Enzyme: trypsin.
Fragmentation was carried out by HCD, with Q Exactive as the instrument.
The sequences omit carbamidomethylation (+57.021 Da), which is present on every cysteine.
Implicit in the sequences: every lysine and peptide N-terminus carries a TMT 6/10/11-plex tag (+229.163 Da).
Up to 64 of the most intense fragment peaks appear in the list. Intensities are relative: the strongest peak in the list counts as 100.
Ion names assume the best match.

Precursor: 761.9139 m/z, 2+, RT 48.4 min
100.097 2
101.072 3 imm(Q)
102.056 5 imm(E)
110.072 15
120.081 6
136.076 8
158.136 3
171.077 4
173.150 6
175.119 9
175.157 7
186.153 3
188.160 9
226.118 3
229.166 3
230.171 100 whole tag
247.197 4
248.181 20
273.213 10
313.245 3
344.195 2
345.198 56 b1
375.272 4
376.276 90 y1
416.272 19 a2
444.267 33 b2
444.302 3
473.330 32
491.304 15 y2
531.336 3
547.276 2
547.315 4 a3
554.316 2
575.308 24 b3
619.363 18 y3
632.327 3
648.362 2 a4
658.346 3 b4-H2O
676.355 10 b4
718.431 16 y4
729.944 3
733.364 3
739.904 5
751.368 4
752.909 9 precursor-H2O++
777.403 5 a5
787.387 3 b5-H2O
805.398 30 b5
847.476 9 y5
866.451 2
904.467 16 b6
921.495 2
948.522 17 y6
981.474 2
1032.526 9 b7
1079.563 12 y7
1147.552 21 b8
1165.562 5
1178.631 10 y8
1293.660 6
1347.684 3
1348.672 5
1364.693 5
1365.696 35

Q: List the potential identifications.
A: DVMTEVQDK, confident

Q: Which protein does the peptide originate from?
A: C-type lectin domain-containing protein (LOC112841645, I3JBU1), residues 159 to 167.

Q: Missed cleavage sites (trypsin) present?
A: Zero.

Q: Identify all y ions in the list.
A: y1, y2, y3, y4, y5, y6, y7 and y8.